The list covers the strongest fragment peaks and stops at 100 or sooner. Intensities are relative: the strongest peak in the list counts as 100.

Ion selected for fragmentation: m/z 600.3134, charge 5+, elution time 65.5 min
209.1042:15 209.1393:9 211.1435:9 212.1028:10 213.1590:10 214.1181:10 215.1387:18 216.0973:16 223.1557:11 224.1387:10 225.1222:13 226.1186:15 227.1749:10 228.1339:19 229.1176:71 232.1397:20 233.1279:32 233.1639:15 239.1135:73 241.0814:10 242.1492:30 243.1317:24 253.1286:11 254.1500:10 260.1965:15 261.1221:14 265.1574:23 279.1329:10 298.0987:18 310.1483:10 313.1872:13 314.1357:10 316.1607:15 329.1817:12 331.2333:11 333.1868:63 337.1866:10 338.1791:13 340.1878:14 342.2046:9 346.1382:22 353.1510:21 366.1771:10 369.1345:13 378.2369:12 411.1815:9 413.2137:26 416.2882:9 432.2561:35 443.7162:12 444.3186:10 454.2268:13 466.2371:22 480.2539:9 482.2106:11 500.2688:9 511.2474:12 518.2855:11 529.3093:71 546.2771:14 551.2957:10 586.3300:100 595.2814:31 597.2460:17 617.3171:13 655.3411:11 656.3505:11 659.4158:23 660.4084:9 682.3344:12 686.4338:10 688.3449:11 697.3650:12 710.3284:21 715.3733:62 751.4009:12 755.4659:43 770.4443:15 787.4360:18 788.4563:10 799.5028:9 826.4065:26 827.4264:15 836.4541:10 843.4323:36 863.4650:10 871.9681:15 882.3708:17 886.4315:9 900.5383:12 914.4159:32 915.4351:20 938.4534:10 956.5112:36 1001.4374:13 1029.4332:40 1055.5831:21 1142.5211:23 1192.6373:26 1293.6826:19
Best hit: IDLAC[+57.0215]HIDGFIAAVAHTHVLQEGPVTGR
Assignment confidence: very high
Measured neutral mass: 2996.531 Da
Peak identities: 229.1176 b2; 232.1397 y2; 242.1492 int. AAV; 254.1500 int. GPV; 265.1574 y5^2+; 310.1483 int. AHT; 313.1872 int. AAVA; 316.1607 y3-NH3; 333.1868 y3; 338.1791 int. THV; 342.2046 b3; 366.1771 int. HID; 369.1345 int. AC[+57.0215]H; 411.1815 int. C[+57.0215]HI; 413.2137 y8-H2O^2+; 432.2561 y4; 529.3093 y5; 586.3300 y6; 682.3344 a6; 697.3650 y7-H2O; 710.3284 b6; 715.3733 y7; 751.4009 y14^2+; 826.4065 y8-NH3; 836.4541 y16^2+; 843.4323 y8; 863.4650 y17-NH3^2+; 871.9681 y17^2+; 956.5112 y9; 1055.5831 y10; 1142.5211 b10; 1192.6373 y11; 1293.6826 y12

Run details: Protease used: trypsin. Fragmentation was done with HCD.